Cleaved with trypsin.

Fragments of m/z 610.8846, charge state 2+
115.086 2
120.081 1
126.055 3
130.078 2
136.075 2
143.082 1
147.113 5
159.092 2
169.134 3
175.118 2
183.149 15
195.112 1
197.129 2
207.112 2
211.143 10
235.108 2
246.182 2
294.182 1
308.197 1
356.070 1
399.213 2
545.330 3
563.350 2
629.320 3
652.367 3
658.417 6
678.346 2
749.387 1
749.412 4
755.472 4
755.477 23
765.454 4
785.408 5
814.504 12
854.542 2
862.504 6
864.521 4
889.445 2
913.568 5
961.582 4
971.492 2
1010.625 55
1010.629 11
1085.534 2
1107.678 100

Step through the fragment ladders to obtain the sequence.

Precursor (2+) at m/z 610.8846: neutral mass 1219.755 Da.

y-ion series, C-terminus onward, starting at 19.018 (water plus a proton):
y1 147.113: +128.095 = K
y2 246.182: +99.069 = V
y? 545.330: +299.148 = a mass that would fit L/I + W
y? 658.417: +113.087 = L/I
y? 814.504: +156.087 = a mass that would fit R, or G + V
y? 913.568: +99.064 = V
y? 1010.625: +97.057 = P
y? 1107.678: +97.053 = P
Going from the last y ion to the whole peptide (MH+): 113.08 = L/I

b ions, from the N-terminus, starting at a proton (1.007):
b2 211.143: +210.136 = a mass that would fit L/I + P
b3 308.197: +97.054 = P
b? 563.350: +255.153 = a mass that would fit R + V
b? 862.504: +299.154 = a mass that would fit L/I + W
(MH+ - H2O) less the final b ion: 340.25 = a gap of unknown composition

Given the precursor mass, the b ion at 862.504 and the y ion at 545.330 break bonds that are 186.06 apart: a mass that would fit W, or A + D, or E + G
Given the precursor mass, the b ion at 862.504 and the y ion at 246.182 break bonds that are 113.08 apart: L/I

Reading, N- to C-terminus: LPPV<gap 156.087>L<gap 186.06>LVK (unresolved stretches are given as masses). L = Leu or Ile.

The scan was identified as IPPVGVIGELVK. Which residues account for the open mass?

GV accounts for the 156.087 gap (calc. 156.090).
GE accounts for the 186.06 gap (calc. 186.064).
Whole peptide: calculated 1219.754 Da, measured 1219.755.

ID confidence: 90%
Alternatives: LPPVGVIGELVK (confidence 5%)
Ions assigned (top candidate):
  147.11 y1
  169.13 int PV-CO
  183.15 a2
  195.11 int PP
  197.13 int PV
  211.14 b2
  246.18 y2
  294.18 int PPV
  308.20 b3
  545.33 y5
  563.35 b6
  658.42 y6
  814.50 y8
  862.50 b9
  913.57 y9
  1010.63 y10
  1107.68 y11
Looks chimeric with: AANDSFAANWGVMVSHR (3+, m/z 611.62): b2 143.08, y1 175.12, y3 399.21, y5 629.32, y7 785.41, y8 971.49, y9 1085.53